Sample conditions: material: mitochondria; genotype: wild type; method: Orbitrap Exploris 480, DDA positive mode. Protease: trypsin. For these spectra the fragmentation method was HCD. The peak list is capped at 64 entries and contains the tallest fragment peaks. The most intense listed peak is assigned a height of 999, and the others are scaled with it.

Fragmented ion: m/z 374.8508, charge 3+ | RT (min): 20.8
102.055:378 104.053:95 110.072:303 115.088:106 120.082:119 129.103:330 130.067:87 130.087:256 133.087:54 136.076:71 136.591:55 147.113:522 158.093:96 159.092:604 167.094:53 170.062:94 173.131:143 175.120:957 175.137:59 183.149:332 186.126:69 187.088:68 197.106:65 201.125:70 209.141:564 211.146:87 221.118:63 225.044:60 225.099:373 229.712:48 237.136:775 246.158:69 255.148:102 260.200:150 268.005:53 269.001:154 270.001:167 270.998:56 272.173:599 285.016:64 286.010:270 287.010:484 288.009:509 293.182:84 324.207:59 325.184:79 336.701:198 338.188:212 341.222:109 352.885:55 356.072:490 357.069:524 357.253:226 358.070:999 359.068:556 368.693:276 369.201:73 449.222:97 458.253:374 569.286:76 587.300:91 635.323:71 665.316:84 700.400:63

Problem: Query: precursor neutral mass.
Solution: 1121.531 Da, which is the difference m/z − 1.00728 multiplied by 3.

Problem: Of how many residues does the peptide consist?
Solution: The peptide has 9 residues.

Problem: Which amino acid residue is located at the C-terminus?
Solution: Arginine, R.

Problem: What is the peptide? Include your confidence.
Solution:
* HVPDSEWPR [99%]

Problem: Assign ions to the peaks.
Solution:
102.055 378 Imm-E
104.053 95 ?
110.072 303 Imm-H
115.088 106 ?
120.082 119 ?
129.103 330 ?
130.067 87 ?
130.087 256 ?
133.087 54 ?
136.076 71 ?
136.591 55 y_2²⁺
147.113 522 ?
158.093 96 y_1-NH3
159.092 604 Imm-W
167.094 53 ?
170.062 94 ?
173.131 143 ?
175.120 957 y_1
175.137 59 ?
183.149 332 ?
186.126 69 ?
187.088 68 ?
197.106 65 ?
201.125 70 ?
209.141 564 a_2
211.146 87 ?
221.118 63 y_3-NH3²⁺
225.044 60 ?
225.099 373 ?
229.712 48 ?
237.136 775 b_2
246.158 69 ?
255.148 102 y_2-NH3
260.200 150 ?
268.005 53 ?
269.001 154 ?
270.001 167 ?
270.998 56 ?
272.173 599 y_2
285.016 64 ?
286.010 270 ?
287.010 484 ?
288.009 509 ?
293.182 84 ?
324.207 59 ?
325.184 79 ?
336.701 198 ?
338.188 212 ?
341.222 109 ?
352.885 55 ?
356.072 490 ?
357.069 524 ?
357.253 226 ?
358.070 999 ?
359.068 556 ?
368.693 276 ?
369.201 73 ?
449.222 97 b_4
458.253 374 y_3
569.286 76 y_4-H2O
587.300 91 y_4
635.323 71 ?
665.316 84 ?
700.400 63 ?